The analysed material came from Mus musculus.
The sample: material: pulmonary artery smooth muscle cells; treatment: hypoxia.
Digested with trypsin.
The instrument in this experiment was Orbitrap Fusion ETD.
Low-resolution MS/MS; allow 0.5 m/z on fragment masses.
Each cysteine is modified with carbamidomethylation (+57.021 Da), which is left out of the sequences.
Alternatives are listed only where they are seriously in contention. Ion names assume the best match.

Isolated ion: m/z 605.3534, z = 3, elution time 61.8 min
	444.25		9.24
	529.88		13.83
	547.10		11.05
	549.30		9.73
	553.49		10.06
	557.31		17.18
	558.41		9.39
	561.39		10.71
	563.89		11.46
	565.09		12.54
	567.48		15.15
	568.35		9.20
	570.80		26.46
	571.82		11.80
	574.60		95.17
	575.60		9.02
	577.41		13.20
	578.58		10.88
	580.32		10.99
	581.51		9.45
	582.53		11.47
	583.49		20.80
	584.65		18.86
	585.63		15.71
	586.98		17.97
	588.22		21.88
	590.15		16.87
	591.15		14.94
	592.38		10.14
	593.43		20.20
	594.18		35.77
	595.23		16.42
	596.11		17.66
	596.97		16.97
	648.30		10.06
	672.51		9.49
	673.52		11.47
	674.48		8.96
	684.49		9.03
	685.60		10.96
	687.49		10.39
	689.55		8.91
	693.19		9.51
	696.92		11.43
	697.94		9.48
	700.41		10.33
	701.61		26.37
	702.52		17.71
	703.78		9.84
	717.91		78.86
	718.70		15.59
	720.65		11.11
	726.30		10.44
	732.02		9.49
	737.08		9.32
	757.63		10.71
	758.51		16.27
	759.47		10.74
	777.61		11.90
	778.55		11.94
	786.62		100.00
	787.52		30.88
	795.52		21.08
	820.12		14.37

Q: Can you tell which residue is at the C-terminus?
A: Lysine, K.

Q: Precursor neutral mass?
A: 1813.038 Da, from (m/z − 1.00728) × 3.

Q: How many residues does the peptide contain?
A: 16 amino acid residues.

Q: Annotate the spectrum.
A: 557.31 y5; 685.60 y6; 701.61 y12++; 786.62 y14++; 444.25 y4 or b8++

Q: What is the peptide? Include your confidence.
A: NKGITMLEEIKLPSIK, near certain

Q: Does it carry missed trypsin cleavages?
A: Cleavage was missed after K2 and K11, for a total of 2.

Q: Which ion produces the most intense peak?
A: The ion observed at m/z 786.62 is y14++. It represents the last 14 residues (GITMLEEIKLPSIK), charge 2+.

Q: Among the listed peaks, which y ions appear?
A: y5, y6, y12 and y14.

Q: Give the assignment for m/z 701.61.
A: Peak at m/z 701.61, assigned y12++: the last 12 residues (TMLEEIKLPSIK), charge 2+.